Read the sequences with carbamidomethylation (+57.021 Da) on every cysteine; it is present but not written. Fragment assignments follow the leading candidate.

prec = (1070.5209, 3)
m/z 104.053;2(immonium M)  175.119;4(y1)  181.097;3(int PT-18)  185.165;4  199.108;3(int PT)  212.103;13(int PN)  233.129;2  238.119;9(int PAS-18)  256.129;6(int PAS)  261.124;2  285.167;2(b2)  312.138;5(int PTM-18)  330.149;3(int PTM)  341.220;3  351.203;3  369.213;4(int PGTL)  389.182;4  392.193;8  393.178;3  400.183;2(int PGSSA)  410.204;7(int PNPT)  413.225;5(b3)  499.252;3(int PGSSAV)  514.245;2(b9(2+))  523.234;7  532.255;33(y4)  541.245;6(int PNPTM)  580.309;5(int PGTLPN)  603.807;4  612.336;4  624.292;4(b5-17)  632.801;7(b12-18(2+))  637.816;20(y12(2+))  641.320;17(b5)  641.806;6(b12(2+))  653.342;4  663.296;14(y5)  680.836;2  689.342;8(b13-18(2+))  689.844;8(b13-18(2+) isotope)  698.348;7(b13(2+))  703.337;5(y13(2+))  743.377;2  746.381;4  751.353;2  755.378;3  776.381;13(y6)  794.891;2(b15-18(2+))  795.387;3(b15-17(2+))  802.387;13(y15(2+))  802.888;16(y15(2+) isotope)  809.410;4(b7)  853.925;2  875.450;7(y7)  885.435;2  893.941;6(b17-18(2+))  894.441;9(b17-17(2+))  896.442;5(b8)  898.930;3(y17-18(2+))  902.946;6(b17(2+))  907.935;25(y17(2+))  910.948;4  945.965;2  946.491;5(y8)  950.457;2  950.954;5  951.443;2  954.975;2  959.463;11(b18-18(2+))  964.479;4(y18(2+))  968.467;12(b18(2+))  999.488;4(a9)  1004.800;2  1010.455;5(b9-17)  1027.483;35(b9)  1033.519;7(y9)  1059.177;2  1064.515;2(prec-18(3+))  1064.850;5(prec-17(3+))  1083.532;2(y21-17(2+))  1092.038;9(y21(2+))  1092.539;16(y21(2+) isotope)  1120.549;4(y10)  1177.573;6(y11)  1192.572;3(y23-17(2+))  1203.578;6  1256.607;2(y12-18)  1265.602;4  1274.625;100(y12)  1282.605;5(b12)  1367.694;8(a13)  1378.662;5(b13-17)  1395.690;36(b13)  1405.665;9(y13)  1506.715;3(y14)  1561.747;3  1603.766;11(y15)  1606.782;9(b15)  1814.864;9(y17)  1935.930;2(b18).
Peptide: QRQPMPASMPGTLPNPTMPGSSAVLMPMER
Confidence: firm
Mods: none; Calculated monoisotopic mass: 3208.5324 Da; Cleavages seen: 21 of 29; From protein: Cyclic AMP-responsive element-binding protein 5 (CREB5, Q02930); Location: 171-200; Protein's organism: Homo sapiens; Measured neutral mass: 3208.541 Da

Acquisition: Sample organism: Homo sapiens. The proteins were cleaved with trypsin. The data were collected using HCD fragmentation.